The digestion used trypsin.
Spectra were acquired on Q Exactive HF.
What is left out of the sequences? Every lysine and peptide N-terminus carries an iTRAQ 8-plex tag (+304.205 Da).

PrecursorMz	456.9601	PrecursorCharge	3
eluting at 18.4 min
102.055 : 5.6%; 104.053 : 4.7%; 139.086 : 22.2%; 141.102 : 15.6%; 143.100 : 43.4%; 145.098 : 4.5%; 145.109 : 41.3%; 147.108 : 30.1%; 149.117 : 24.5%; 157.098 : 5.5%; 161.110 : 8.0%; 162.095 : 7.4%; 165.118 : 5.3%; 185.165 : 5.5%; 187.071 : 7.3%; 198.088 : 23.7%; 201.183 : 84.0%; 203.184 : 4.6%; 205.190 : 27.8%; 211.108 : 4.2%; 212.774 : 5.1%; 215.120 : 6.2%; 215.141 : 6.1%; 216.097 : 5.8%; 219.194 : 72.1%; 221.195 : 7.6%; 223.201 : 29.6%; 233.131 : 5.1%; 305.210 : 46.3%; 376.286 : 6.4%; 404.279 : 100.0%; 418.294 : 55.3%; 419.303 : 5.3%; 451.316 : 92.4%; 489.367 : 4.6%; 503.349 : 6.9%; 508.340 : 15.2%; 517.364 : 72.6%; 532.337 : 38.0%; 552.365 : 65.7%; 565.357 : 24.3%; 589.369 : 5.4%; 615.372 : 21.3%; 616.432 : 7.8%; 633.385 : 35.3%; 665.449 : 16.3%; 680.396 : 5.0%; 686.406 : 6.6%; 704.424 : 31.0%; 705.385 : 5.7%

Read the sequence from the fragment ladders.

The precursor ion (m/z 456.9601, charge 3+) has a neutral mass of 1367.858 Da.

y ions, from the C-terminus, starting at water plus a proton (19.018):
y1 451.316: +432.298 = K(+304.21)
y2 552.365: +101.049 = T
y3 665.449: +113.084 = L/I
MH+ - last y ion: 703.42 = residues not identified by this step

From the N-terminus, the b series, with one proton (1.007) as its origin:
b1 418.294: +417.287 = L/I with the terminal +304.21
b2 532.337: +114.043 = N
b3 633.385: +101.048 = T
b4 704.424: +71.039 = A
Taking water and the last b ion from MH+ leaves 646.43 = residues not identified by this step

The spectrum matches INTAITK, whose calculated mass is 1367.860 Da. The ladders do not distinguish L from I.

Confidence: 0.95
Marked peaks:
451.316 y1
552.365 y2
418.294 b1
305.210 whole tag
532.337 b2
633.385 b3
704.424 b4
615.372 b3-18
665.449 y3
686.406 b4-18